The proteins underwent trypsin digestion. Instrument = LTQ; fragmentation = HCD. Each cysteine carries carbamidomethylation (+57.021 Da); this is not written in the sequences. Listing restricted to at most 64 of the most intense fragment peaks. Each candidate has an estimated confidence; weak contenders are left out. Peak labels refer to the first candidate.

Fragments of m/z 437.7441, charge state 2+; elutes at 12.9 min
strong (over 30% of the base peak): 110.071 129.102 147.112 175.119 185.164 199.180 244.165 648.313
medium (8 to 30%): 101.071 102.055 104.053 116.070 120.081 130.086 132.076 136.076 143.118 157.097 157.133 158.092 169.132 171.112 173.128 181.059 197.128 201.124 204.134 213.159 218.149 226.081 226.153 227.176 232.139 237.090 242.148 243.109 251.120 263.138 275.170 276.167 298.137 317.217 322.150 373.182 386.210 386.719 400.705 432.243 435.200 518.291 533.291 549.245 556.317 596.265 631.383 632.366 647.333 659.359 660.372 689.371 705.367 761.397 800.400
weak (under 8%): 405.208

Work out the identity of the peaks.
[(147.112, "y1"), (204.134, "y2"), (275.170, "y3"), (435.200, "y4"), (549.245, "y5"), (648.313, "y6"), (761.397, "y7"), (227.176, "b2"), (129.102, "y1-H2O"), (130.086, "y1-NH3"), (199.180, "a2")]

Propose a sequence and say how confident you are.
* LLVNCAGK (secure, 99%)

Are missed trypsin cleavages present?
No missed sites.

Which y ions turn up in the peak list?
y1, y2, y3, y4, y5, y6 and y7.

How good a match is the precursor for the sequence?
Theory gives m/z 437.7444; the error is then -0.7 ppm.

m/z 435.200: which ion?
m/z 435.200 is assigned as y4, that is, the last 4 residues (CAGK), charge 1+.